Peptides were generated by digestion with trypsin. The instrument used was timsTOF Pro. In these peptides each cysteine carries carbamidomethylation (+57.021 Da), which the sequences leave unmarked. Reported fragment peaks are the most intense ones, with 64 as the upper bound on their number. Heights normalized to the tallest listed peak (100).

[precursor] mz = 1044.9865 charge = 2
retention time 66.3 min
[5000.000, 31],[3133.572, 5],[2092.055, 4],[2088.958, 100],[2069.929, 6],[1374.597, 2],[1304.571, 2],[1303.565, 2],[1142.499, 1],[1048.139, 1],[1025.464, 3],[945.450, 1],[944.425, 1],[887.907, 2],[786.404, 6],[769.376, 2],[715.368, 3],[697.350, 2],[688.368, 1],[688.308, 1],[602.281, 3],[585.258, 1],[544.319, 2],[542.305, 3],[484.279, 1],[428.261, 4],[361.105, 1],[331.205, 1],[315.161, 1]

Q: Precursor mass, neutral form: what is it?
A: 2087.958 Da, calculated as (m/z − 1.00728) × 2.

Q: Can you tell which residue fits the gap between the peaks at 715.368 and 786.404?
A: Between the peaks lies a gap of 71.036, matching alanine (A), for which the residue mass is 71.037.

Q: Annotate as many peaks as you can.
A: 331.21 is y3 +VGR | 428.26 is y4 +P | 542.31 is y5 +N | 1025.46 is y8 +CHW | 1303.57 is y10 +YD | 1374.60 is y11 +A | 887.91 is y15(2+) | 944.43 is y16(2+) +I | 315.16 is b3 +SNI | 602.28 is b6 +TDA | 715.37 is b7 +L | 786.40 is b8 +A | 585.26 is b6-NH3 | 697.35 is b7-H2O | 769.38 is b8-NH3 | 2088.96 is p | 1304.57 is y10 isotope

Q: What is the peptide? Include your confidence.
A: SNITDALAYDCHWNPVGR, 99%

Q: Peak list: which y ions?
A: y3, y4, y5, y8, y10, y11, y15 and y16.

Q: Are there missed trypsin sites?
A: Missed cleavages: none.

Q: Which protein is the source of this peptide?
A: Uncharacterized protein (EDS130_LOCUS8150, A0A813X913, Adineta ricciae), residues 74 to 91 (other genes whose proteins hold it: 2).

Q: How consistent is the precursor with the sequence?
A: Taking 1044.9814 as the calculated m/z, the error equals +4.8 ppm.